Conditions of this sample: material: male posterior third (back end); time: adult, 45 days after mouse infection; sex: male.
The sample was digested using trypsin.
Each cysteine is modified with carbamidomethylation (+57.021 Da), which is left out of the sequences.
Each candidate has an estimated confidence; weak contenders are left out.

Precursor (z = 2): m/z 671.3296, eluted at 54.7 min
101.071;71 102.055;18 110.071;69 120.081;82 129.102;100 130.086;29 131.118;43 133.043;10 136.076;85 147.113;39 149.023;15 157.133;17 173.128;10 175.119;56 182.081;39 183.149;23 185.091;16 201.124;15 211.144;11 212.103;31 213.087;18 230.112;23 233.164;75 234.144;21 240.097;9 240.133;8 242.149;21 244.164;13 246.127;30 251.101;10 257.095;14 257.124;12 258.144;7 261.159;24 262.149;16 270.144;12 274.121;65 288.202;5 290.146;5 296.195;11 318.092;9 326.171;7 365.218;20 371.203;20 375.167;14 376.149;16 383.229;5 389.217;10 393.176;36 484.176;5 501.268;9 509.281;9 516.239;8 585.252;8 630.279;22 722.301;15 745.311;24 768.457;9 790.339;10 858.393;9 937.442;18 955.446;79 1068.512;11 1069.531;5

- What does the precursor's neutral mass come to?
  1340.645 Da; that is (m/z − 1.00728) times 2.

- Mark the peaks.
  {"immonium H": 110.071, "y1-H2O": 129.102, "y1-NH3": 130.086, "immonium C(cam)": 133.043, "y1": 147.113, "y2": 234.144, "a2": 246.127, "b2": 274.121, "internal PID": 326.171, "y3": 371.203, "internal PIDGSD": 585.252, "y6": 630.279, "y7": 745.311, "y8": 858.393, "y9-H2O": 937.442, "y9": 955.446}

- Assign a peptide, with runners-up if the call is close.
  ICLPIDGSDHSK
Certainty: confident, 99%
Other candidates: none in contention

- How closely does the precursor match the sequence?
  Computed m/z 671.3270, giving +3.9 ppm error.